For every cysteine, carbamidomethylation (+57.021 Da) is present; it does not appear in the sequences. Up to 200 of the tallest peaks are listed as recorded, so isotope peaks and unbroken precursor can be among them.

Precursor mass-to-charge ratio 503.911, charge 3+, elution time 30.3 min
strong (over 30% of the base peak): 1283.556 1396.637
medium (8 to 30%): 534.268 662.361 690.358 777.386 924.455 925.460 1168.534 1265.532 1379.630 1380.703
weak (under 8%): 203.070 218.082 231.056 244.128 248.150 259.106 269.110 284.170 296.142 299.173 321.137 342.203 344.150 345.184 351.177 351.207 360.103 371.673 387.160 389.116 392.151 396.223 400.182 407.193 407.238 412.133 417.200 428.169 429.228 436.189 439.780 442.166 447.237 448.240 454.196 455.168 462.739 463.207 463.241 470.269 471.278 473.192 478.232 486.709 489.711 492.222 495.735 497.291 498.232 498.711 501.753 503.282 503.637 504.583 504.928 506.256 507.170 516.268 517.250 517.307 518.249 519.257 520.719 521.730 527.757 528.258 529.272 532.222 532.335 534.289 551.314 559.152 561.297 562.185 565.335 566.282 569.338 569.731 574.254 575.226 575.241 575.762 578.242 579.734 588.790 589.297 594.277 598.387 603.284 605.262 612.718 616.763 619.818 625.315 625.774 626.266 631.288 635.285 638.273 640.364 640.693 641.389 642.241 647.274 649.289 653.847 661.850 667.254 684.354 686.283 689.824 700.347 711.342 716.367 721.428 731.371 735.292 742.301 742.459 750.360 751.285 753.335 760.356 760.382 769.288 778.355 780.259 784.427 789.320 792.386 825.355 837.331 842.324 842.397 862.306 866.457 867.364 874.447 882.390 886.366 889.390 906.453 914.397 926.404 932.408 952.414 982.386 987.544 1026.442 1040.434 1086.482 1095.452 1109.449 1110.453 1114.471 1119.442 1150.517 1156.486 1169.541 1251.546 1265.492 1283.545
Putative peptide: ILDDEFDKSYHK, confident, 99%
Mods: none; Elemental formula: C68H100N16O23; Intensity explained: 47%; Bonds covered: 9 of 11; Measured neutral mass: 1508.711 Da; Order not shown by the fragments: D4-E5, H11-K12
Peak annotations: [(244.128, "internal-DK"), (284.170, "y(2)"), (342.203, "b(3)"), (360.103, "internal-DDE"), (429.228, "y(3)-H2O"), (447.237, "y(3)"), (448.240, "y(3) iso1"), (462.739, "y(7)++"), (473.192, "internal-LDDE"), (478.232, "internal-FDKS"), (498.232, "parent-NH3+++"), (507.170, "internal-DDEF"), (517.250, "y(4)-NH3"), (518.249, "y(8)-H2O++"), (534.268, "y(4)"), (575.762, "y(9)-H2O++"), (605.262, "b(10)-NH3++"), (662.361, "y(5)"), (689.824, "y(11)-H2O++"), (760.356, "y(6)-NH3"), (777.386, "y(6)"), (906.453, "y(7)-H2O"), (924.455, "y(7)"), (1150.517, "y(9)-H2O"), (1168.534, "y(9)"), (1169.541, "y(9) iso1"), (1265.532, "y(10)-H2O"), (1283.556, "y(10)"), (1379.630, "y(11)-NH3"), (1396.637, "y(11)")]

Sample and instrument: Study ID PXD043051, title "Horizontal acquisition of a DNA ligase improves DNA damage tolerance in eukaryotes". Organism: Adineta vaga. Recorded for this sample: material: whole animal soluble protein extract. The proteins underwent trypsin digestion. The instrument used was timsTOF Pro.